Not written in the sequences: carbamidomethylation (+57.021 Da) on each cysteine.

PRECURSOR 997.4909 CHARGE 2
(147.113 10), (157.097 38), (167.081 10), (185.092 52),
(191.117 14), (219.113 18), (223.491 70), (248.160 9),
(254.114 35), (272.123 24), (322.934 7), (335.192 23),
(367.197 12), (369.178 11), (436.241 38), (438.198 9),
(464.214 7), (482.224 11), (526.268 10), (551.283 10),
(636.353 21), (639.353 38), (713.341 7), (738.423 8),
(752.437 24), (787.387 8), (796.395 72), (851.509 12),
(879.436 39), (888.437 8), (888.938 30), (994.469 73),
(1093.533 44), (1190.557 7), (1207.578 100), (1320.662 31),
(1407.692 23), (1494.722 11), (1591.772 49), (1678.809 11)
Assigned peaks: {"y1 +K": 147.113, "y2 +T": 248.160, "y3 +S": 335.192, "y4 +T": 436.241, "y6 +SL": 636.353, "y8 +NE": 879.436, "y9 +D": 994.469, "y10 +V": 1093.533, "y11 +N": 1207.578, "y12 +I": 1320.662, "y13 +S": 1407.692, "y14 +S": 1494.722, "y15 +P": 1591.772, "y15++": 796.395, "y16 +S": 1678.809, "y17++ +P": 888.437, "b2 +FA": 219.113, "b8": 787.387, "y11-NH3": 1190.557, "a2": 191.117, "int. PS-CO": 157.097, "int. PS-H2O": 167.081, "int. PS": 185.092, "int. SPS-H2O": 254.114, "int. SPS": 272.123, "int. PSPS": 369.178}
Sequence: FAPSPSSINVDNESLTSTK
Assignment confidence: 0.99
Mods: none | Precursor error: +1.6 ppm | Share of listed intensity explained: 76% | Species: Cajanus cajan | Measured neutral mass: 1992.967 Da | Stretches of unproven order: F1-A2, N12-E13, S14-L15

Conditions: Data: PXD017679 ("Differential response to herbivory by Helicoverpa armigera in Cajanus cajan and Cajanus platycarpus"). The sample was taken from Cajanus cajan. Recorded for this sample: material: leaf. Enzyme: trypsin. Spectrometer: Q Exactive HF.